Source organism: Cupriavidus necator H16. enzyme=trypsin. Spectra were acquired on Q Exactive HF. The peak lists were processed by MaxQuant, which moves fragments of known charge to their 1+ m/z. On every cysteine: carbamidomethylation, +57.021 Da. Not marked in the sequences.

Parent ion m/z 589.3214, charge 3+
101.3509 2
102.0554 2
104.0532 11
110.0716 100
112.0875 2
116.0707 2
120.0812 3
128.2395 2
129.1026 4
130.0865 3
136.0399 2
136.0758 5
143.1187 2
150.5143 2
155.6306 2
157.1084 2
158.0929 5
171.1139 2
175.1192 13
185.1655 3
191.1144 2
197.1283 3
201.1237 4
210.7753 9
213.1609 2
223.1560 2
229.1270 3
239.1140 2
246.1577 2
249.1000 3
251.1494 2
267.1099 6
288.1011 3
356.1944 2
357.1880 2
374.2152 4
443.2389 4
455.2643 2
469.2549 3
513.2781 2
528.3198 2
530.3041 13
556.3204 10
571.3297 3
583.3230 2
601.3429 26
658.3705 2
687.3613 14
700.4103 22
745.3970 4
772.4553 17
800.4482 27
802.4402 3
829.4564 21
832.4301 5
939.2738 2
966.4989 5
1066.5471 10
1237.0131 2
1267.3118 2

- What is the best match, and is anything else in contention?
  #1 RGTQLMLHEVAGVGAAR (secure, 99%)

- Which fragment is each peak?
  110.0716 (H immonium), 800.4482 (b7), 601.3429 (y7), 700.4103 (y8), 829.4564 (y9), 772.4553 (a7), 687.3613 (b6), 175.1192 (y1), 530.3041 (y6), 104.0532 (M immonium), 1066.5471 (b9), 556.3204 (b5), 267.1099 (int. HE), 158.0929 (b3 2+), 374.2152 (y4), 443.2389 (b4), 469.2549 (b8 2+), 229.1270 (y2-NH3), 249.1000 (int. HE-H2O), 102.0554 (E immonium), 223.1560 (int. LH-CO), 583.3230 (precursor-H2O 3+), 513.2781 (y6-NH3), 246.1577 (y2), 251.1494 (int. LH), 357.1880 (y4-NH3), 112.0875 (R-NH3 immonium), 171.1139 (int. VA), 239.1140 (int. HE-CO), 143.1187 (int. VA-CO), 157.1084 (y1-H2O)

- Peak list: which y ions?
  y1, y2, y4, y6, y7, y8 and y9.

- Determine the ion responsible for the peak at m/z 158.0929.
  What appears at m/z 158.0929 is b3 2+, namely the first 3 residues (RGT), charge 2+.

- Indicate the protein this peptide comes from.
  Probable cytosol aminopeptidase (pepA, Q0K7F5), residues 64 to 80.

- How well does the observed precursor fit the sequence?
  The calculated m/z comes out at 589.3212, for an error of +0.4 ppm.